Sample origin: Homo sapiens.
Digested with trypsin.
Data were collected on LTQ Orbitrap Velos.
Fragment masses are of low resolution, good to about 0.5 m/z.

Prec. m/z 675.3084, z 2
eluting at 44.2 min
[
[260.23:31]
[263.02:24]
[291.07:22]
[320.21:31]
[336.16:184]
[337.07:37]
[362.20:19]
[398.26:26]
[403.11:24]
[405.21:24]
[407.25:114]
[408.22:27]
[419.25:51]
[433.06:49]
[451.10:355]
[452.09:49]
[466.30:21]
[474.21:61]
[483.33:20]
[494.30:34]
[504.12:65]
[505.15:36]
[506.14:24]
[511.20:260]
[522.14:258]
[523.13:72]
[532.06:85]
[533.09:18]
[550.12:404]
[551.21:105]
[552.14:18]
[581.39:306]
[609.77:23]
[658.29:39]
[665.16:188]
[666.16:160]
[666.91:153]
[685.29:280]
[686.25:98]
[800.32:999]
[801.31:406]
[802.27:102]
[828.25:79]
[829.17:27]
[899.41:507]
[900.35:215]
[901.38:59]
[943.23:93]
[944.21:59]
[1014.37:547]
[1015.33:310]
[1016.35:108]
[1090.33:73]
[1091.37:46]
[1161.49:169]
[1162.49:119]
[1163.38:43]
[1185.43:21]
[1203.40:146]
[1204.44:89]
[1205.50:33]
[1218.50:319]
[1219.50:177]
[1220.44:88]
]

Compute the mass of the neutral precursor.
1348.602 Da, found by subtracting 1.00728 from the m/z and multiplying the difference by 2.

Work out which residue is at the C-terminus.
Lysine, i.e. K.

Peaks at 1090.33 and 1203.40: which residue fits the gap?
Difference 113.07, in line with leucine or isoleucine (L/I) (residue mass 113.08).

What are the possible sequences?
MGFDVDYDFLK 0.99

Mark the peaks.
* 260.23 = y2
* 336.16 = b3
* 407.25 = y3
* 408.22 = y3 13C
* 433.06 = b4-H2O
* 451.10 = b4
* 452.09 = b4 13C
* 522.14 = y4
* 523.13 = y4 13C
* 532.06 = b5-H2O
* 533.09 = b5-H2O 13C
* 550.12 = b5
* 551.21 = b5 13C
* 581.39 = y9++
* 609.77 = y10++
* 665.16 = b6
* 685.29 = y5
* 686.25 = y5 13C
* 800.32 = y6
* 801.31 = y6 13C
* 828.25 = b7
* 829.17 = b7 13C
* 899.41 = y7
* 900.35 = y7 13C
* 943.23 = b8
* 944.21 = b8 13C
* 1014.37 = y8
* 1015.33 = y8 13C
* 1090.33 = b9
* 1091.37 = b9 13C
* 1161.49 = y9
* 1162.49 = y9 13C
* 1185.43 = b10-H2O
* 1203.40 = b10
* 1204.44 = b10 13C
* 1218.50 = y10
* 1219.50 = y10 13C

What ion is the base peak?
m/z 800.32 is y6: the last 6 residues (DYDFLK), charge 1+.

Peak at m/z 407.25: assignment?
That's y3 at m/z 407.25, in other words the last 3 residues (FLK), charge 1+.

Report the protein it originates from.
Inter-alpha-trypsin inhibitor heavy chain H2 (ITIH2, P19823), residues 453 to 463.